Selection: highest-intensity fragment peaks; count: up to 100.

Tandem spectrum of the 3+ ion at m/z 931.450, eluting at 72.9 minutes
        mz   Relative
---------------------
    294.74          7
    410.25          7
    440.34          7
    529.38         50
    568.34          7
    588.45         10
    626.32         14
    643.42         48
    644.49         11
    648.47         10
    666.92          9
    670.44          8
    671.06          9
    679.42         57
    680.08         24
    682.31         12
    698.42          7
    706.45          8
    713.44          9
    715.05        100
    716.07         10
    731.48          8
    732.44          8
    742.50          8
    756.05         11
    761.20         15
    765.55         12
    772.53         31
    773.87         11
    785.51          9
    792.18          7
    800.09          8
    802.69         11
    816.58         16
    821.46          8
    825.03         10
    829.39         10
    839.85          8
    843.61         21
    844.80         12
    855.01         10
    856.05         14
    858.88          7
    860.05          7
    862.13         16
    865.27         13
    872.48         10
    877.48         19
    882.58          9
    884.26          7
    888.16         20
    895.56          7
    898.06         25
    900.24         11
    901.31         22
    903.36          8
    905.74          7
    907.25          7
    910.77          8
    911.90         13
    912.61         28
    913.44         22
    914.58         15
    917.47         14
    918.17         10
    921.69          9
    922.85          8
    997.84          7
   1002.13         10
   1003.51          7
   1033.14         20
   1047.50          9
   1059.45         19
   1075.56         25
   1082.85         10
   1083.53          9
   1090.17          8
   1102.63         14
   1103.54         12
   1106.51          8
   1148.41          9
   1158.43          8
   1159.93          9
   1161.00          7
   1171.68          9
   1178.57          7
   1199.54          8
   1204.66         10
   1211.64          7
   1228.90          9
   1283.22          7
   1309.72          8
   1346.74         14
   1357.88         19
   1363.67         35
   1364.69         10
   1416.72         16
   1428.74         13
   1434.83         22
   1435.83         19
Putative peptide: EMTLLSSQSSSLVAPSGSVSAENPEQR with an M+1 precursor
Estimated probability: 50%
Alternative assignments: EMTLLSSQ(deam)SSSLVAPSGSVSAENPEQR - 20%
Fragment matches (best match): 529.38 is y4+, 588.45 is b5+, 643.42 is y5+, 644.49 is y5+ iso1, 670.44 is y13-H2O++, 679.42 is y13++, 715.05 is y14++, 772.53 is y6+, 843.61 is y7+, 844.80 is y7+ iso1, 872.48 is b8-H2O+, 912.61 is y8-H2O+, 1047.50 is b10-NH3+, 1059.45 is y21++, 1102.63 is y22++, 1357.88 is y13+, 1363.67 is b13+, 1364.69 is b13+ iso1, 1428.74 is y14+, 1434.83 is b14+, 1435.83 is b14+ iso1

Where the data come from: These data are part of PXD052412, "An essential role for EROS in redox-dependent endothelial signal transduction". Source organism: Homo sapiens. Conditions of this sample: strain: HUVEC; material: cells. Proteolysis was carried out with trypsin. These are CID spectra acquired on LTQ Orbitrap Elite. Low-resolution MS/MS; allow 0.5 m/z on fragment masses.